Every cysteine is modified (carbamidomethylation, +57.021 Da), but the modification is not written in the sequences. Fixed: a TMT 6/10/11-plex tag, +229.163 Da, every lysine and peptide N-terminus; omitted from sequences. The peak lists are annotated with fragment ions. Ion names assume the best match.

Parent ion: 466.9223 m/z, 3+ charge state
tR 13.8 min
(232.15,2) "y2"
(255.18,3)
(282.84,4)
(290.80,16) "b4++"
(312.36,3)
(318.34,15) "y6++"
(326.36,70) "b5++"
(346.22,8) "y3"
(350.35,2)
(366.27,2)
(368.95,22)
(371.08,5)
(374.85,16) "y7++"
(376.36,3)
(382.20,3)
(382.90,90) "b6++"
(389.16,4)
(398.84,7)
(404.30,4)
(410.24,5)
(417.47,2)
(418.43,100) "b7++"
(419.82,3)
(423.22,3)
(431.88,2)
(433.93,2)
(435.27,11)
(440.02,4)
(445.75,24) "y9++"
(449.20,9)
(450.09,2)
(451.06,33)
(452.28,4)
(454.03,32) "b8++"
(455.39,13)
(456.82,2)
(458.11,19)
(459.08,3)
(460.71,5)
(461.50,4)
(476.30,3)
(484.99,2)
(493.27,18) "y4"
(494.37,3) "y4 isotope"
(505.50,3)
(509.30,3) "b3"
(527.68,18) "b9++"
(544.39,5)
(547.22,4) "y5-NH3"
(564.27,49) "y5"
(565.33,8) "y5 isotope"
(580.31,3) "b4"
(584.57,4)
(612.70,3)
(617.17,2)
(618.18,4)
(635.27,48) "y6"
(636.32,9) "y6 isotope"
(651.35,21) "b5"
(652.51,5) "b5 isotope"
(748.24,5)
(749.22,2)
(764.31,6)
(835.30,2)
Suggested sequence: HAAAALAAM(+15.99)NGR
ID confidence: secure
Next best: none
PTMs: oxidation on M9; Molecular formula: C55[13C]4H100N19[15N]O17S; Monoisotopic mass: 1397.7401 Da; Cleavages seen: 8 of 11; Organism: Homo sapiens; Observed mass: 1397.745 Da; Order not fixed by the main ion series: H1-A3, G11-R12

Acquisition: This one is from Homo sapiens. Experimental condition: run type: fraction series; material: hiPSC-derived pancreatic endocrine cells and adult pancreatic islets (mixed in TMT pool); extract: basic pH reversed-phase peptide fraction. The digesting enzyme was trypsin. Instrument: Orbitrap Fusion; fragmentation: CID. Expect fragment mass errors of up to 0.5 m/z.